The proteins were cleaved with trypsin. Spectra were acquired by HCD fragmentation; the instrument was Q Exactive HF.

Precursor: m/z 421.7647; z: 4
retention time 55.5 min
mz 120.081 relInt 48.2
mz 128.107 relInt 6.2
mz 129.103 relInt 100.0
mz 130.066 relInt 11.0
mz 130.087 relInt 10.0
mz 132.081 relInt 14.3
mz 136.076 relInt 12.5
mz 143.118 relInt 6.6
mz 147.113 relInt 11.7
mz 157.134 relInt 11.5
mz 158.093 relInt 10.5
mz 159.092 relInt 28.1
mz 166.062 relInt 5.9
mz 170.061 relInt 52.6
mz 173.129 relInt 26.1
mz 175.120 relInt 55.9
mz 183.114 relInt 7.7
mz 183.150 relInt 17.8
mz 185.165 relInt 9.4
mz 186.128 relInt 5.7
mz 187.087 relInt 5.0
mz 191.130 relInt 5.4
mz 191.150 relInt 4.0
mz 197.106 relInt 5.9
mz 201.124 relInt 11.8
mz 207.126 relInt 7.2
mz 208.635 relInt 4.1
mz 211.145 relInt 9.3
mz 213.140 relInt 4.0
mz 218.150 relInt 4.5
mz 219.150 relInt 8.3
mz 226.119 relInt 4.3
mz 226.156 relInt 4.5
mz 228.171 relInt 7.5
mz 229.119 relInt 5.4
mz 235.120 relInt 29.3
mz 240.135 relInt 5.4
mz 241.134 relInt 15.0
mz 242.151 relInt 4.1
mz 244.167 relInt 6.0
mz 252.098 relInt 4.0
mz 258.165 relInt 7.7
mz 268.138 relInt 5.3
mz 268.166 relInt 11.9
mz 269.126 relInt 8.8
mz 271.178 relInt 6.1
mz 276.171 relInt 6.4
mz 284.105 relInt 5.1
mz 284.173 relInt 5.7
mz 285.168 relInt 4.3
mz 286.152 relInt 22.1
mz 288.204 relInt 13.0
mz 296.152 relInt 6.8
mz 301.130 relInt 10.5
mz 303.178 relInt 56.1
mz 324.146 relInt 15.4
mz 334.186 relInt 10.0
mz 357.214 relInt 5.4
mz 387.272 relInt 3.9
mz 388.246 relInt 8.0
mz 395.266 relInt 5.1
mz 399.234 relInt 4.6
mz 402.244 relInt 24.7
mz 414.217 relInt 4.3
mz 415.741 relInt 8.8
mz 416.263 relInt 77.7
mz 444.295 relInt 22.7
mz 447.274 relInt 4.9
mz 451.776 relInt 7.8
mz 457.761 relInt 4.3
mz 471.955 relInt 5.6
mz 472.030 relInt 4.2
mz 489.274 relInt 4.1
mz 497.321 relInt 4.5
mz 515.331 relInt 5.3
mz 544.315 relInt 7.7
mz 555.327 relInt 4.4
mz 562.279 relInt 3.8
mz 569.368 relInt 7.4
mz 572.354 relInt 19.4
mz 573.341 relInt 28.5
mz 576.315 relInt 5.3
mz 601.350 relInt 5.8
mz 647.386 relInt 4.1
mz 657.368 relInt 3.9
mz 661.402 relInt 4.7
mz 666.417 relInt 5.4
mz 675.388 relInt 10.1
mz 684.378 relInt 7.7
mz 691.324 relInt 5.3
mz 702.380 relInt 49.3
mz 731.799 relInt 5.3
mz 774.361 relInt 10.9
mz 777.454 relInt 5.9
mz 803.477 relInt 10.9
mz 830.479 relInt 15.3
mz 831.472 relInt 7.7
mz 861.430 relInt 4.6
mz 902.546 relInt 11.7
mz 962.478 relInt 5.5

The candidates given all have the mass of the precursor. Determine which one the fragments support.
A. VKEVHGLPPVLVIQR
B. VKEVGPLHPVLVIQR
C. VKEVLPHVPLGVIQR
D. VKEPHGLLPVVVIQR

(C)

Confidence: 0.98
Peak labels: 416.263 (y3), 303.178 (y2), 175.120 (y1), 402.244 (b7 2+), 286.152 (y2-NH3), 572.354 (y5), 268.166 (PLG internal), 902.546 (b8), 803.477 (b7), 158.093 (y1-NH3), 334.186 (PHV internal), 211.145 (b2-NH3), 451.776 (b8 2+), 258.165 (y4 2+), 228.171 (b2), 569.368 (b5), 601.350 (PHVPLG internal), 357.214 (b3), 666.417 (b6), 515.331 (y4), 447.274 (VLPH internal), 399.234 (y3-NH3), 497.321 (y4-H2O), 555.327 (y5-NH3), 285.168 (y2-H2O), 208.635 (y3 2+)